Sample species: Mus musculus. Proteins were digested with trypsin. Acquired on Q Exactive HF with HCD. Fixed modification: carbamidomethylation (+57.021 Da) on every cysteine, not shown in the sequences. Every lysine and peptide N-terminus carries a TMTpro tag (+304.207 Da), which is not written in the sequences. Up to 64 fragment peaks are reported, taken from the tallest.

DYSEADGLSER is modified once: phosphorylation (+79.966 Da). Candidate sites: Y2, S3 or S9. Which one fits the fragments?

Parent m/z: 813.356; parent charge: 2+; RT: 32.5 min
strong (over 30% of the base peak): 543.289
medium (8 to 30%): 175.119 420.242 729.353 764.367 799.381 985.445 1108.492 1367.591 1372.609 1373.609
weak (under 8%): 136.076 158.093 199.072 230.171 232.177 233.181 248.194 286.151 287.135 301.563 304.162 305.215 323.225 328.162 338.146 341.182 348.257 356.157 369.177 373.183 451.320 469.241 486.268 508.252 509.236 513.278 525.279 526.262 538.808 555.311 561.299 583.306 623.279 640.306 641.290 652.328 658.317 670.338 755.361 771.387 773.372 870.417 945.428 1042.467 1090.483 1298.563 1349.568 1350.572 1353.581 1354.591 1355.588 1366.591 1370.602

So it is S9: DYSEADGLS[Phospho]ER. The ions b4 at 799.381, b5 at 870.417 and b6 at 985.445 fit S9 and not S3. b2 at 583.306, b4 at 799.381 and b6 at 985.445 can be explained by S9 but not by Y2.

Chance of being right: 0.99
Assigned peaks: {"y5-98": 543.29, "y1": 175.12, "y10-98": 1108.49, "b1": 420.24, "precursor-98^2": 764.37, "b6": 985.45, "b4": 799.38, "y7-98": 729.35, "y2": 304.16, "b2": 583.31, "y1-17": 158.09, "y3-98": 373.18, "cleaved tag": 305.22, "b5": 870.42, "b3": 670.34, "b7": 1042.47, "y6-98": 658.32, "a2": 555.31, "a4": 771.39, "y4-98": 486.27, "b3-18": 652.33, "y9-98": 945.43, "y2-18": 286.15, "immonium Y": 136.08, "y2-17": 287.14}